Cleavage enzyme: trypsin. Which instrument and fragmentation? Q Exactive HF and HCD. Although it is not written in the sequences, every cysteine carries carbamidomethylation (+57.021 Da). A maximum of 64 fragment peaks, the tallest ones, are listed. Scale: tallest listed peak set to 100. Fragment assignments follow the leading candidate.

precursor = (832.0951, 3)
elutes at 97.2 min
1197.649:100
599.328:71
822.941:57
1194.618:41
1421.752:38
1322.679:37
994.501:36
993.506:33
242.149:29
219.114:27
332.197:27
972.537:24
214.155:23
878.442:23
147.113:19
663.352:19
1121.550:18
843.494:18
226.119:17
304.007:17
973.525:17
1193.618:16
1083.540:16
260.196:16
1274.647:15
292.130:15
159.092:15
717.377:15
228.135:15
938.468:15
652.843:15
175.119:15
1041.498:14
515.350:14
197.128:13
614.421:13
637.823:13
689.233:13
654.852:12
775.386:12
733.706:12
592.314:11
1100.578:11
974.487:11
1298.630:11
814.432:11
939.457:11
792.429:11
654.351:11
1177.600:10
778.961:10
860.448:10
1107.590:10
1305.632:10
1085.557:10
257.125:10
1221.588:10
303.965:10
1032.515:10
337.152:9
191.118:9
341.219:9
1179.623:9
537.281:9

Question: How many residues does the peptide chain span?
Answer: Its length is 22 residues.

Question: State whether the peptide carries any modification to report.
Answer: Affirmative: oxidation on M5.

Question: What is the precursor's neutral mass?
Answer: 2493.263 Da, calculated as (m/z − 1.00728) × 3.

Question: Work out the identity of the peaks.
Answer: 147.113 is y1 +K | 260.196 is y2 +L | 515.350 is y5 +AAL | 614.421 is y6 +V | 843.494 is y8 +ND | 972.537 is y9 +E | 1100.578 is y10 +Q | 1197.649 is y11 +P | 599.328 is y11^2+ | 219.114 is b2 +AF | 332.197 is b3 +L | 592.314 is b5 +LM[Oxidation] | 663.352 is b6 +A | 878.442 is b8 +SQ | 1041.498 is b9 +Y | 1179.623 is y11-H2O | 654.351 is y12-H2O^2+ | 654.852 is y12-NH3^2+ | 191.118 is a2 | 242.149 is internal VAA

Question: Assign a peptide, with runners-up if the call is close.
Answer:
1. AFLLM[Oxidation]ASQYQQPQENDVAALLK | very high

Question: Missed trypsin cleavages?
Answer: There are none.

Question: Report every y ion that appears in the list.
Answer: y1, y2, y5, y6, y8, y9, y10 and y11.